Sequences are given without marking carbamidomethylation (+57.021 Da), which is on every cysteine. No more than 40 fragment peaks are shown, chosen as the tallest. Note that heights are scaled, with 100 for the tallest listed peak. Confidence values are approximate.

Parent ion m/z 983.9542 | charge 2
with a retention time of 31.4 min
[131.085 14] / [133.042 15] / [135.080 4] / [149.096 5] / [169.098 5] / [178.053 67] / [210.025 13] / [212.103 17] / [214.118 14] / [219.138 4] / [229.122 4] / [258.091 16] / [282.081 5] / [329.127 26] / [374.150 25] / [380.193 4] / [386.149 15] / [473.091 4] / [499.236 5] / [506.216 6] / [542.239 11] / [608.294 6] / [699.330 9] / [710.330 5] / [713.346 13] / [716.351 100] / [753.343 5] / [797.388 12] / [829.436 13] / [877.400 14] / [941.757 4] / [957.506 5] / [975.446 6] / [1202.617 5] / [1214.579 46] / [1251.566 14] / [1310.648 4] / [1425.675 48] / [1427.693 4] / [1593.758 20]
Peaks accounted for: 506.22 (y4) | 716.35 (y6 +PL) | 829.44 (y7 +I) | 957.51 (y8 +Q) | 1214.58 (y10 +PC) | 1425.68 (y12 +PN) | 713.35 (y12^2) | 1593.76 (y14 +PA) | 797.39 (y14^2) | 877.40 (y15^2 +C) | 214.12 (b2 +VN) | 374.15 (b3 +C) | 542.24 (b5 +PA) | 753.34 (b7 +PN) | 1251.57 (b11) | 699.33 (y6-NH3) | 975.45 (parent-NH3^2) | 169.10 (int(PA)) | 212.10 (int(PN)) | 258.09 (int(CP)) | 329.13 (int(CPA)) | 380.19 (int(PAPN)) | 386.15 (int(PCQ)) | 499.24 (int(PCQI)) | 710.33 (int(PNPCQI)) | 133.04 (immonium C(cam))
Assignment: VNCPAPNPCQIPLGCNR - 0.99
Modifications: only the fixed ones
Chemical formula: C80H131N27O25S3
Calculated monoisotopic mass: 1965.8972 Da
Mass error: -1.7 ppm
Explained intensity: 76%
Bond coverage: 8 of 16
Neutral mass: 1965.894 Da

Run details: The biological material was derived from Dictyostelium discoideum. Experimental condition: strain: AX3; genotype: wild type; treatment: immunoprecipitation with anti-O-Ser-fucose antibody; extract: anti-FOS immunoprecipitate. Digestion of the proteins employed trypsin. Fragmentation: HCD; instrument: Q Exactive Plus.